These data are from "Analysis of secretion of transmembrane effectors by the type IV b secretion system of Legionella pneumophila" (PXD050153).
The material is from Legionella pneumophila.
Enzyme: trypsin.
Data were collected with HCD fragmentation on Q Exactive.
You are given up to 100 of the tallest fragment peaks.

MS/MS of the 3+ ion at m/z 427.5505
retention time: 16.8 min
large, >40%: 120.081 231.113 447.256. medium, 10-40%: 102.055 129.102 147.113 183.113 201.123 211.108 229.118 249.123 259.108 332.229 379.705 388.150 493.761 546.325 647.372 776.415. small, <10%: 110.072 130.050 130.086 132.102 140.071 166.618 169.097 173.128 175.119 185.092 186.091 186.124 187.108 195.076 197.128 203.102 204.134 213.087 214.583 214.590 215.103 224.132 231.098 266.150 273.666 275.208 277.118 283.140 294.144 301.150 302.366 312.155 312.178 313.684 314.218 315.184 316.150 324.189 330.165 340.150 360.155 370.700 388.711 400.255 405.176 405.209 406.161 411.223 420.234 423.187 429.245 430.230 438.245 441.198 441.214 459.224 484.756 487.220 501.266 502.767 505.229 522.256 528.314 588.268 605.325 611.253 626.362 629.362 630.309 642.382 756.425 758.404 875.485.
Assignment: EFEVETVDGKK
P(correct): 99%
Modified residues: none | Chemical formula: C56H89N13O21 | Precursor error: +0.1 ppm | Matched intensity: 73% | Cleavages seen: 9 of 10 | Organism: Legionella pneumophila | Precursor neutral mass: 1279.630 Da | Residues whose order the peaks leave open: E1-F2
What each peak is: {"immonium F": 120.081, "y4": 447.256, "y6": 647.372, "a1": 102.055, "int TV": 201.123, "int TV-H2O": 183.113, "y1-H2O": 129.102, "y3": 332.229, "y7-H2O++": 379.705, "b2-H2O": 259.108, "y7": 776.415, "y5": 546.325, "int EV": 229.118, "a2": 249.123, "y9-H2O++": 493.761, "b3-H2O": 388.150, "y1": 147.113, "int EV-H2O": 211.108, "int TV-CO": 173.128, "y7-H2O": 758.404, "int GK": 186.124, "b2": 277.118, "y1-NH3": 130.086, "y8++": 438.245, "int ET-H2O": 213.087, "y4-H2O": 429.245, "int DGK": 301.150, "int VET-H2O": 312.155, "b3": 406.161, "y7++": 388.711, "int ET": 231.098, "y6++": 324.189, "y5++": 273.666, "y2": 275.208, "int VET": 330.165, "b4-H2O": 487.220, "y8": 875.485, "y4++": 224.132, "y5-H2O": 528.314, "y6-H2O": 629.362, "b4": 505.229, "int VD": 215.103, "y6-H2O++": 315.184, "y4-NH3": 430.230, "int ET-CO": 203.102, "int VD-CO": 187.108, "y3++": 166.618, "y9++": 502.767, "y3-H2O": 314.218, "int TVD": 316.150}